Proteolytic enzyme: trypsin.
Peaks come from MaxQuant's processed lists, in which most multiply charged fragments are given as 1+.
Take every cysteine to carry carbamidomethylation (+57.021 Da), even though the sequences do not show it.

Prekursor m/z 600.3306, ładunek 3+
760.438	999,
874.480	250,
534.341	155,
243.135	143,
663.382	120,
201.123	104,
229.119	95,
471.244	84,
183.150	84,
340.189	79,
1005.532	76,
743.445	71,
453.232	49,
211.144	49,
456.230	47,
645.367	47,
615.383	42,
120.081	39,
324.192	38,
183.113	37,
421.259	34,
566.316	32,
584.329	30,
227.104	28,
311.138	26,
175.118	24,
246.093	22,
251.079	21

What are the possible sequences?
EVIELPLMNPELFVR (confidence 99%)

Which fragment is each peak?
Imm-F (120.08), y1 (175.12), internal LP-CO (183.15), a2 (201.12), internal LP (211.14), internal PE (227.10), b2 (229.12), internal IE (243.14), internal MN (246.09), b3-H2O (324.19), internal ELP (340.19), y3 (421.26), b4-H2O (453.23), internal PLMN (456.23), b4 (471.24), y4 (534.34), b5-H2O (566.32), b5 (584.33), y5-H2O (645.37), y5 (663.38), y6 (760.44), y7 (874.48), y8 (1005.53)

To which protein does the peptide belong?
SFRICE_025319 (SFRICE_025319, A0A2H1WKA2, Spodoptera frugiperda), residues 166 to 180; it is shared, with other genes numbering 2.

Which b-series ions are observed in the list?
b2, b4 and b5.

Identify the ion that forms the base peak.
The ion y6 gives the peak at m/z 760.438; it corresponds to the last 6 residues (PELFVR), charge 1+.